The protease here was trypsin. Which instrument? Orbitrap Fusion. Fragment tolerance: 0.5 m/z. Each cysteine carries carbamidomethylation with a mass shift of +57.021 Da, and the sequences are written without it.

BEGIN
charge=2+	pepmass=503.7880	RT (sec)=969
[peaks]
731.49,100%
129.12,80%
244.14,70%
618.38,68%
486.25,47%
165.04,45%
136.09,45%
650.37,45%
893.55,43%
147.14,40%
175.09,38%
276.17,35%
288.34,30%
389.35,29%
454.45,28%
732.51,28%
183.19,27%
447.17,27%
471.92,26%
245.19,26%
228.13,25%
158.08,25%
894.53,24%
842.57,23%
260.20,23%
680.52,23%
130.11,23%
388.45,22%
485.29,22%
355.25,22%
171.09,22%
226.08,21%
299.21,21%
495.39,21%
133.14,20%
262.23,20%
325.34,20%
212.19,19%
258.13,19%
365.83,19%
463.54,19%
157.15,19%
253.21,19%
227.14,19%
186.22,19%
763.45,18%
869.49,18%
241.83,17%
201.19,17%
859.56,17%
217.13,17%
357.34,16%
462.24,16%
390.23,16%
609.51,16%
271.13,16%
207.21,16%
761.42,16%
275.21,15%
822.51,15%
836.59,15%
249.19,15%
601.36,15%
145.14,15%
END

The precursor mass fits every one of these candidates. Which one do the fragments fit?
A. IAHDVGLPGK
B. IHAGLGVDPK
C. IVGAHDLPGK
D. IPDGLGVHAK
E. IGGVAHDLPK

Choice E, IGGVAHDLPK. Ion types: b and y; matched: 4 for A, 7 for B, 3 for C, 5 for D and 15 for E.

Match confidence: 0.99
Annotation:
mz,ion
129.12,y1-H2O
147.14,y1
171.09,b2
228.13,b3
244.14,y2
299.21,a4
357.34,y3
650.37,b7
680.52,y6
761.42,y7-H2O
763.45,b8
836.59,y8
893.55,y9
894.53,y9 M+1